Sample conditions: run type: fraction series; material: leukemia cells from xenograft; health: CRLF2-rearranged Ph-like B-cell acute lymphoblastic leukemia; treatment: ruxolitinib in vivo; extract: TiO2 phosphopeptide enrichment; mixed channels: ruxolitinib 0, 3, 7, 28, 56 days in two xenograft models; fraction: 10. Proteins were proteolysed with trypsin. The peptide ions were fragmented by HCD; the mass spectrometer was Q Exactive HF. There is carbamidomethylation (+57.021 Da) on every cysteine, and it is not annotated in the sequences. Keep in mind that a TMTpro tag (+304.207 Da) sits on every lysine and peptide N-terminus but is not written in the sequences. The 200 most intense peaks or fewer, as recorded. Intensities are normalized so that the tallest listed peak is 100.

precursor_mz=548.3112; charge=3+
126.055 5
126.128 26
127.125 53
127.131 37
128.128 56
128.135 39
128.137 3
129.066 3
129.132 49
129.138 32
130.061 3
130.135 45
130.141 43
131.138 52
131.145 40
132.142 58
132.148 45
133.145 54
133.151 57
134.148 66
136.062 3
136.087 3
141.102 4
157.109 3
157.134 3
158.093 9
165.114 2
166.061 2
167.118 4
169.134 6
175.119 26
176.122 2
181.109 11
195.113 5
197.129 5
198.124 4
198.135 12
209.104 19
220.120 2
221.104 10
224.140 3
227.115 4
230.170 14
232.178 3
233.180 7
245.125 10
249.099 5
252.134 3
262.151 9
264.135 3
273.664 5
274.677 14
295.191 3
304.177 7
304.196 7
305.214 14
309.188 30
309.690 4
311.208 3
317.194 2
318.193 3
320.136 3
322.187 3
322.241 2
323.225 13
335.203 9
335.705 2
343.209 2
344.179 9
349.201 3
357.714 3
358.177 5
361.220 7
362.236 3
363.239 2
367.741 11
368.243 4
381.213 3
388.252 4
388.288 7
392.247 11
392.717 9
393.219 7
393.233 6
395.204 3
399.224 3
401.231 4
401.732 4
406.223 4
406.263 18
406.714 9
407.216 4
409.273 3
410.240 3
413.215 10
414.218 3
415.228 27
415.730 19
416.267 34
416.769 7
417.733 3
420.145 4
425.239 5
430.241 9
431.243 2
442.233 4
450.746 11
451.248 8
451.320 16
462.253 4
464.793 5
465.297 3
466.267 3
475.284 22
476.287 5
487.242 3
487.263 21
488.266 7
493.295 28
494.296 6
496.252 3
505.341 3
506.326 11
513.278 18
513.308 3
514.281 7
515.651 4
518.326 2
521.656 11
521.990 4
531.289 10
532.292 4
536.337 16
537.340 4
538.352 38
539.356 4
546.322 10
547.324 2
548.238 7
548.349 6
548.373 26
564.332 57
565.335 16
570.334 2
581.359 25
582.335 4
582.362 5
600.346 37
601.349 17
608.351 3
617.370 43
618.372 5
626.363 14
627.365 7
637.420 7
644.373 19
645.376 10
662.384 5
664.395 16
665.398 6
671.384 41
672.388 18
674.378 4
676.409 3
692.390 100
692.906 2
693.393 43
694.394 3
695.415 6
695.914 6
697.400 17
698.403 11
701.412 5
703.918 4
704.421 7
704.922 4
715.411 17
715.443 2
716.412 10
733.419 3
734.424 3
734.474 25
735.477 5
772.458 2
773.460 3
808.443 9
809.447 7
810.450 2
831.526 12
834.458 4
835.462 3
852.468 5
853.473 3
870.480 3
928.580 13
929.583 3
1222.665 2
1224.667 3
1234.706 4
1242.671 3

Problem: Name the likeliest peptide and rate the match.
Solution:
* SRS(ph)PPPVSK (near certain)

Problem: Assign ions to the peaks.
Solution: 126.128: reporter, 127.125: reporter, 127.131: reporter, 128.128: reporter, 128.135: reporter, 128.137: reporter, 129.132: reporter, 129.138: reporter, 130.135: reporter, 130.141: reporter, 131.138: reporter, 131.145: reporter, 132.142: reporter, 132.148: reporter, 133.145: reporter, 133.151: reporter, 134.148: reporter, 274.677: b2++, 305.214: cleaved tag, 309.188: b3-H3PO4++, 309.690: b3-H3PO4++ M+1, 357.714: b4-H3PO4++, 358.177: b3++, 367.741: y4++, 368.243: y4++ M+1, 381.213: int. PPVS, 392.247: b1, 416.267: y5++, 416.769: y5++ M+1, 451.320: y1, 464.793: y6++, 465.297: y6++ M+1, 515.651: precursor-H3PO4+++, 538.352: y2, 539.356: y2 M+1, 617.370: b3-H3PO4, 618.372: b3-H3PO4 M+1, 637.420: y3, 734.474: y4, 735.477: y4 M+1, 831.526: y5, 928.580: y6, 929.583: y6 M+1

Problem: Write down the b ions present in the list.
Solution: b1, b2 and b3.

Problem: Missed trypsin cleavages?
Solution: The missed-cleavage count is 1, with no cut after R2.

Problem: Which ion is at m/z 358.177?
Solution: m/z 358.177 is assigned as b3++, that is, the first 3 residues (SRS), charge 2+.